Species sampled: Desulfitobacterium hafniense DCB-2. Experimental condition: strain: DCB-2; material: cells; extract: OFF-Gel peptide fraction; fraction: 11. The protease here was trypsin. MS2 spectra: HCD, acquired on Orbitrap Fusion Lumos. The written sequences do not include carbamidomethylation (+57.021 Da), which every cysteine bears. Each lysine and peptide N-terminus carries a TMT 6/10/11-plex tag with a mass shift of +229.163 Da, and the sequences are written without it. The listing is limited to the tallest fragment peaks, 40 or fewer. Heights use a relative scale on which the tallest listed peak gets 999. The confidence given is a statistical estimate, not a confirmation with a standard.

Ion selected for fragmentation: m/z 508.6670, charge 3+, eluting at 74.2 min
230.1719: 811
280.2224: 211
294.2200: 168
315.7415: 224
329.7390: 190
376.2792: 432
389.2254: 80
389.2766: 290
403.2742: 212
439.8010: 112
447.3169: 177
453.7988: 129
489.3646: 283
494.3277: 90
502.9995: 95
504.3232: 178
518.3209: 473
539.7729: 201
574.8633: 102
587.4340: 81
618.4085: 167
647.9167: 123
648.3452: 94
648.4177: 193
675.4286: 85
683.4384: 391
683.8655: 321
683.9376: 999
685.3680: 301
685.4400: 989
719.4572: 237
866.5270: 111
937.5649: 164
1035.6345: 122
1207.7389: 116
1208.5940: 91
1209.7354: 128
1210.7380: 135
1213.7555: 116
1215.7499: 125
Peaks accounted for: cleaved tag 230.1719; b5^2 518.3209; y1 376.2792; y2 489.3646; y4 719.4572; b3^2 403.2742; b2^2 329.7390; b1^2 294.2200; y3 618.4085; y6 937.5649; b4^2 453.7988; b5 1035.6345; y5 866.5270; b6^2 574.8633; b1 587.4340
Leading candidate: KAFTEIK
Confidence: 99%
Calculated mass: 1522.9691 Da
Mass error: +6.6 ppm
Explained intensity: 39%
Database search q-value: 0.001
Protein match: GmrSD restriction endonucleases N-terminal domain-containing protein (Dhaf_0643, B8FVS2)
Taxon: Desulfitobacterium hafniense
Order not shown by the fragments: none